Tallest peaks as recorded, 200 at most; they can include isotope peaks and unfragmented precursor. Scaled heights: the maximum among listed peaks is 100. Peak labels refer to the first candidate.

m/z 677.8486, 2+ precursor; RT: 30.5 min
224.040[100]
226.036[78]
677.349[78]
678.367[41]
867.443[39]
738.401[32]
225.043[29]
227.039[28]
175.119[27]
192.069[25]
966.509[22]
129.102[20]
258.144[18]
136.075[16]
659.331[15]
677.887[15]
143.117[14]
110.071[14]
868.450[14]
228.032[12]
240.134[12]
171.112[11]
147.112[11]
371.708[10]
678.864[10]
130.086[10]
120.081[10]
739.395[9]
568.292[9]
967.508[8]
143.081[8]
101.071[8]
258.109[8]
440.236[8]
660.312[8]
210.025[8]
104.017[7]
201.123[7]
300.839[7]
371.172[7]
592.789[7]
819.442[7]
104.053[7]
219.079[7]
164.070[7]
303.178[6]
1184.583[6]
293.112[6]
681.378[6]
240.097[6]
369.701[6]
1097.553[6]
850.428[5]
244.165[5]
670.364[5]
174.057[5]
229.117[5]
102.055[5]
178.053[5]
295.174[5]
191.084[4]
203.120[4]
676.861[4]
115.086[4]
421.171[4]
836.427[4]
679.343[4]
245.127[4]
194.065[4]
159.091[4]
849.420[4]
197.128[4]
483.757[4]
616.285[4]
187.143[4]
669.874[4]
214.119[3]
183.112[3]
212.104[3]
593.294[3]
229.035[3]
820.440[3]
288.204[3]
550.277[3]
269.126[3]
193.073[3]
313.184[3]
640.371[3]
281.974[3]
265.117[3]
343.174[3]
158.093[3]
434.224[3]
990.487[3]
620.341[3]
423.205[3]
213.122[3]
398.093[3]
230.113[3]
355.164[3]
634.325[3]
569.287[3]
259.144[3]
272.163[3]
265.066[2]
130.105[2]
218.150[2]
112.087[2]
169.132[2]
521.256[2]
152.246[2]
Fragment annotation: imm Q (101.071), imm E (102.055), imm M (104.053), imm H (110.071), imm R-NH3 (112.087), a2 (143.117), y1-NH3 (158.093), b2 (171.112), y1 (175.119), b3-H2O (240.134), b3 (258.144), y2 (303.178), y6^2+ (369.701), b4-H2O (371.172), y3-NH3 (423.205), y7^2+ (434.224), y3 (440.236), y8^2+ (483.757), y4 (568.292), y10^2+ (592.789), y10^2+ isotope (593.294), y5 (681.378), y6 (738.401), y7 (867.443), y7 isotope (868.450), y8 (966.509), y8 isotope (967.508), y9 (1097.553), y10 (1184.583)
Candidates:
1) GLSMVEGLQHQR (99%)
Modified residues: none
Formula: C56H95N19O18S
Monoisotopic mass: 1353.6823 Da
Precursor mass error: +0.2 ppm
Matched intensity: 28%
Bond coverage: 10 of 11
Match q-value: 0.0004
Order taken from the database: G1-L2

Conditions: The sample was digested using trypsin. The mass spectrometer was Q Exactive HF.